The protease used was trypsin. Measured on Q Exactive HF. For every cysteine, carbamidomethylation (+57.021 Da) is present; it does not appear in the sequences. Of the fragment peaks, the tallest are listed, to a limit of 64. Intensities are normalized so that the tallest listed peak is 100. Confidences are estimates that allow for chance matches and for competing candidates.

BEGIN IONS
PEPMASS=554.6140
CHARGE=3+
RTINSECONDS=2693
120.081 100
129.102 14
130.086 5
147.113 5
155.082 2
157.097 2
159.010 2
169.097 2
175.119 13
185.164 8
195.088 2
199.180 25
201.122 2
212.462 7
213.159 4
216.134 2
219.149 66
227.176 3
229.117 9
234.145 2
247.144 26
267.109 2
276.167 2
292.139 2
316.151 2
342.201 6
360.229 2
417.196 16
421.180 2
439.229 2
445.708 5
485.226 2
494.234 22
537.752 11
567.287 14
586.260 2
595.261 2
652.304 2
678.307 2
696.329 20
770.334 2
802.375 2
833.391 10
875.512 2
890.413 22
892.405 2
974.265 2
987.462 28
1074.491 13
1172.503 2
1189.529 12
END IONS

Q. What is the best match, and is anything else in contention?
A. FVIIDSPGHEQYTR [high]

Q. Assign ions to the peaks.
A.
- 120.081: imm(F)
- 155.082: internal PG
- 175.119: y(1)
- 185.164: internal VI-CO
- 195.088: internal GH
- 199.180: internal II-CO
- 201.122: internal ID-CO
- 213.159: internal VI
- 219.149: a(2)
- 227.176: internal II
- 229.117: internal ID
- 247.144: b(2)
- 267.109: internal HE
- 276.167: y(2)
- 292.139: internal PGH
- 316.151: internal IDS
- 342.201: internal IID
- 360.229: b(3)
- 417.196: y(6)^2
- 421.180: internal PGHE
- 439.229: y(3)
- 445.708: y(7)^2
- 485.226: y(8)-H2O^2
- 494.234: y(8)^2
- 537.752: y(9)^2
- 567.287: y(4)
- 586.260: y(10)-H2O^2
- 595.261: y(10)^2
- 696.329: y(5)
- 833.391: y(6)
- 890.413: y(7)
- 987.462: y(8)
- 1074.491: y(9)
- 1172.503: y(10)-NH3
- 1189.529: y(10)

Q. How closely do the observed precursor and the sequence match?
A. That is an error of -0.5 ppm, since the calculated m/z is 554.6142.

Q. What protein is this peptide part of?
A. sulfate adenylyltransferase (SAMN04488557_3862, A0A1I7NVY3, Hyphomicrobium facile), residues 113 to 126 (other genes whose proteins hold it: 1).